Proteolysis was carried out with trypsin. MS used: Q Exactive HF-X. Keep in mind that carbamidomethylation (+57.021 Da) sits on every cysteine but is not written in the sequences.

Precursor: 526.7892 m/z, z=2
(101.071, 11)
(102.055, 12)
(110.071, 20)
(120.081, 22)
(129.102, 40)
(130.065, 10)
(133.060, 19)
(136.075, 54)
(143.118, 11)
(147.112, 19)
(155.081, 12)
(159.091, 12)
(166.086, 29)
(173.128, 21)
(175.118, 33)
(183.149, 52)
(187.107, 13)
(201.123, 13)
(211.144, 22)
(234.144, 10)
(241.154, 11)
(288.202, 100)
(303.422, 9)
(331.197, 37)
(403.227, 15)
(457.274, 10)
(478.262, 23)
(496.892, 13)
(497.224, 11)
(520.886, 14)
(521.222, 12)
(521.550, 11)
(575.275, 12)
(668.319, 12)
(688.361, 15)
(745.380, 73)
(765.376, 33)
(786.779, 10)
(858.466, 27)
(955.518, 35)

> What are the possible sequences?
PPIGLGDDLR, very high

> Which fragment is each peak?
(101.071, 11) [?]
(102.055, 12) [?]
(110.071, 20) [?]
(120.081, 22) [?]
(129.102, 40) [?]
(130.065, 10) [?]
(133.060, 19) [?]
(136.075, 54) [?]
(143.118, 11) [?]
(147.112, 19) [?]
(155.081, 12) [?]
(159.091, 12) [?]
(166.086, 29) [?]
(173.128, 21) [?]
(175.118, 33) [y(1)]
(183.149, 52) [?]
(187.107, 13) [?]
(201.123, 13) [?]
(211.144, 22) [?]
(234.144, 10) [?]
(241.154, 11) [?]
(288.202, 100) [y(2)]
(303.422, 9) [?]
(331.197, 37) [?]
(403.227, 15) [y(3)]
(457.274, 10) [?]
(478.262, 23) [y(9)^2]
(496.892, 13) [?]
(497.224, 11) [?]
(520.886, 14) [?]
(521.222, 12) [?]
(521.550, 11) [?]
(575.275, 12) [y(5)]
(668.319, 12) [?]
(688.361, 15) [y(6)]
(745.380, 73) [y(7)]
(765.376, 33) [b(8)]
(786.779, 10) [?]
(858.466, 27) [y(8)]
(955.518, 35) [y(9)]

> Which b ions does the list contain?
b8.

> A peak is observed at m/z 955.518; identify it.
Assignment for m/z 955.518: y(9), i.e. the last 9 residues (PIGLGDDLR), charge 1+.

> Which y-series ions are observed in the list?
y1, y2, y3, y5, y6, y7, y8 and y9.